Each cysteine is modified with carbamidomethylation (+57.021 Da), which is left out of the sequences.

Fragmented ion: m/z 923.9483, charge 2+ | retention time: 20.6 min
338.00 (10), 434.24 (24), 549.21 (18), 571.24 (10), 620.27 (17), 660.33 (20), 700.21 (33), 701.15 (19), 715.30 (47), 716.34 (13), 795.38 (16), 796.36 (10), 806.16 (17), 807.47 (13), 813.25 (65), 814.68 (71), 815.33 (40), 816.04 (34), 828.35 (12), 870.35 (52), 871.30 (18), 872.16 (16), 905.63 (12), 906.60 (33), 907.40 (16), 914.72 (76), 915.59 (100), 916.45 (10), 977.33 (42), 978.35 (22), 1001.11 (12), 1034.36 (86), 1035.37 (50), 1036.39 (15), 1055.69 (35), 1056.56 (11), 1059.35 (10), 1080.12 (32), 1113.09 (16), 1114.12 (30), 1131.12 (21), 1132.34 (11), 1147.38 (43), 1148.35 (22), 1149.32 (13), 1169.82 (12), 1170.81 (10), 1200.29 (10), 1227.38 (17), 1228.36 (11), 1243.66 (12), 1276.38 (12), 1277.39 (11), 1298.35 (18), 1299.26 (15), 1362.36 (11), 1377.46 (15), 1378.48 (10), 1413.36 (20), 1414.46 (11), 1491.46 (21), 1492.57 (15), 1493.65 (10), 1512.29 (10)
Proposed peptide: AFHNTELGPFLADVCR, probability 99%
Modified residues: only the fixed ones
Precursor error: -0.6 ppm
Explained intensity: 56%
Cleavages seen: 10 of 15
Ion assignments: 338.00 is b3-H2O+, 434.24 is y3+, 549.21 is y4+, 571.24 is b5+, 620.27 is y5+, 700.21 is b6+, 701.15 is b6+ isotope, 795.38 is b7-H2O+, 813.25 is b7+, 814.68 is y14++, 870.35 is b8+, 871.30 is b8+ isotope, 914.72 is p-H2O++, 977.33 is y8+, 978.35 is y8+ isotope, 1034.36 is y9+, 1035.37 is y9+ isotope, 1147.38 is y10+, 1148.35 is y10+ isotope, 1227.38 is b11+, 1228.36 is b11+ isotope, 1276.38 is y11+, 1277.39 is y11+ isotope, 1298.35 is b12+, 1299.26 is b12+ isotope, 1377.46 is y12+, 1378.48 is y12+ isotope, 1413.36 is b13+, 1414.46 is b13+ isotope, 1491.46 is y13+, 1492.57 is y13+ isotope

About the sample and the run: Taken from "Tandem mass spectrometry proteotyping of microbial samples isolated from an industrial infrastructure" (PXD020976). The protease here was trypsin. What were the spectra measured on? LTQ Orbitrap. Low-resolution MS/MS; allow 0.5 m/z on fragment masses.